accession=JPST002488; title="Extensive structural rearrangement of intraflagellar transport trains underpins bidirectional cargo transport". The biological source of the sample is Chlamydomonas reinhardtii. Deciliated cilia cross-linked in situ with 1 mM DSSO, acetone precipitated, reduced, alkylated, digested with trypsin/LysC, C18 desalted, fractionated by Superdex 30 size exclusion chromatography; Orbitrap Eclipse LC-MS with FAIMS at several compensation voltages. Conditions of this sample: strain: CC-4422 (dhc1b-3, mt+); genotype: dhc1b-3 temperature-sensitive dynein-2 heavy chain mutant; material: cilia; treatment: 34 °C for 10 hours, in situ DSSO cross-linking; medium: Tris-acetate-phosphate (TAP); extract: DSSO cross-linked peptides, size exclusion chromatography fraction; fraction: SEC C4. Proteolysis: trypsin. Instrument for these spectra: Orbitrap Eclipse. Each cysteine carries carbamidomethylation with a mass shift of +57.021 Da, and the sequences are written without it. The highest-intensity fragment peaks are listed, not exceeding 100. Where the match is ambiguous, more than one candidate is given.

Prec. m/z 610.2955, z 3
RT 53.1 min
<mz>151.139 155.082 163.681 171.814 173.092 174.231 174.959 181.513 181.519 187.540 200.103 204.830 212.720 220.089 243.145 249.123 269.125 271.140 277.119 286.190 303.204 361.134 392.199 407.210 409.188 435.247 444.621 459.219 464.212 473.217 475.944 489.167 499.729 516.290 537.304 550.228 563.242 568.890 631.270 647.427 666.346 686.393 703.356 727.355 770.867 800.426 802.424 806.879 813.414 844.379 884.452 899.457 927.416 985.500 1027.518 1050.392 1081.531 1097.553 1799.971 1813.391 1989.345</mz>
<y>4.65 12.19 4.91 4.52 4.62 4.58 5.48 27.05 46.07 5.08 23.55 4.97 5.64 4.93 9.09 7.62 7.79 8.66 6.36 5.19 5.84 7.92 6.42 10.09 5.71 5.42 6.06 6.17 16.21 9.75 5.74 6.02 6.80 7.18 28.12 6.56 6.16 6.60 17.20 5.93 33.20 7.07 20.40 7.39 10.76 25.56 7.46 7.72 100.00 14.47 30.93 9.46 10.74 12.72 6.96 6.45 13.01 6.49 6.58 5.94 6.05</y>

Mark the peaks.
internal-TA-18 155.082, internal-TA 173.092, b3 200.103, a4 243.145, internal-FE-28 249.123, b4 271.140, internal-FE 277.119, y3 303.204, internal-SGTD 361.134, y7^2 407.210, y5 537.304, b8 631.270, y6 666.346, y14-18^2 727.355, y15-18^2 770.867, y16-17^2 806.879, y7 813.414, b10 844.379, y8 884.452, b11-18 927.416, y9 985.500, y10-18 1081.531

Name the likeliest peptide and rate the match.
AGAASGTDVNTAFESFGVK (99%)

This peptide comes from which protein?
Uncharacterized protein (CHLRE_01g034500v5, A0A2K3E742), residues 2016 to 2034.

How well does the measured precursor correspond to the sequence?
Calc. m/z 610.2952, error +0.4 ppm.

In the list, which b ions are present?
b3, b4, b8 and b10.